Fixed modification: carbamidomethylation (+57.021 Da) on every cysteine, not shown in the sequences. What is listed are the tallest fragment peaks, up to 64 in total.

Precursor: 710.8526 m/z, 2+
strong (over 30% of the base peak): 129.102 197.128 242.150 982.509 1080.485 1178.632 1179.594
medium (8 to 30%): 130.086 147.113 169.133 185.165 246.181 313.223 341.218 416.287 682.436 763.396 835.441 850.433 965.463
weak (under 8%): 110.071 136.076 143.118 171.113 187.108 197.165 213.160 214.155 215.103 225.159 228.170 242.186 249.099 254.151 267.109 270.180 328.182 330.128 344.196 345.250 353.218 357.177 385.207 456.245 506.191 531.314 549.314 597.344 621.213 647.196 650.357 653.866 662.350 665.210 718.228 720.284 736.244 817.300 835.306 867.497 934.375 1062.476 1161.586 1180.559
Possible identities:
1. AGLVDDSTMDAVVK (99%)
Chemical formula: C59H101N15O23S
Mass error: -0.6 ppm
Intensity explained: 64%
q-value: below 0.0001
Protein: Orotate phosphoribosyltransferase (pyrE, A0A060HR74)
Measured neutral mass: 1419.691 Da
Order not fixed by the main ion series: A1-L3
Peak assignments:
129.102 → y1-H2O
130.086 → y1-NH3
143.118 → internal GL-CO
147.113 → y1
171.113 → internal GL
185.165 → internal LV-CO
187.108 → internal VD-CO
213.160 → internal LV
214.155 → a3
215.103 → internal VD
228.170 → y2-H2O
242.150 → b3
246.181 → y2
270.180 → internal GLV
313.223 → a4
330.128 → internal VDD
341.218 → b4
345.250 → y3
385.207 → internal GLVD
416.287 → y4
456.245 → b5
531.314 → y5
662.350 → y6
763.396 → y7
850.433 → y8
965.463 → y9
1062.476 → y10-H2O
1080.485 → y10

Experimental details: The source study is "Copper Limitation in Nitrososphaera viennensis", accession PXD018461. Origin (species): Nitrososphaera viennensis EN76. The sample: strain: EN76; material: cells; treatment: copper limitation (TETA chelator); time: 13 days; extract: TRIzol protein extract. Enzyme: trypsin. Note that the instrument was Q Exactive Plus. Fragment m/z values are singly charged equivalents where a charge could be assigned, and as recorded otherwise.